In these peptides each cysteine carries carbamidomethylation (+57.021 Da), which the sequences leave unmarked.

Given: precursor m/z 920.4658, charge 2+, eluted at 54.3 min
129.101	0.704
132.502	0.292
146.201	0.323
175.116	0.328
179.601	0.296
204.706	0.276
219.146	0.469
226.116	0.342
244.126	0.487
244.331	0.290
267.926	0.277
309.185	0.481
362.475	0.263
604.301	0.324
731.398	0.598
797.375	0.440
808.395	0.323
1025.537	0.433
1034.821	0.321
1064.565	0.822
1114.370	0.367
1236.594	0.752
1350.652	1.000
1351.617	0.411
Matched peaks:
175.116  y1 +R
731.398  y6
1064.565  y9 +GYI
1350.652  y12 +NGD
604.301  b5
219.146  a2
Leading candidate: VFDKNGDGYITVNELR (fairly confident, 90%)
Modified residues: none
Formula: C81H126N22O27
Explained intensity: 33%
Bonds covered: 5 of 15

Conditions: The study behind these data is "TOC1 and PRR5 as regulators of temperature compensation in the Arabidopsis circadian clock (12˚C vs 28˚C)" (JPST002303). Origin (species): Arabidopsis thaliana. Digest: trypsin. Acquisition details: instrument Orbitrap Exploris 480, fragmentation HCD.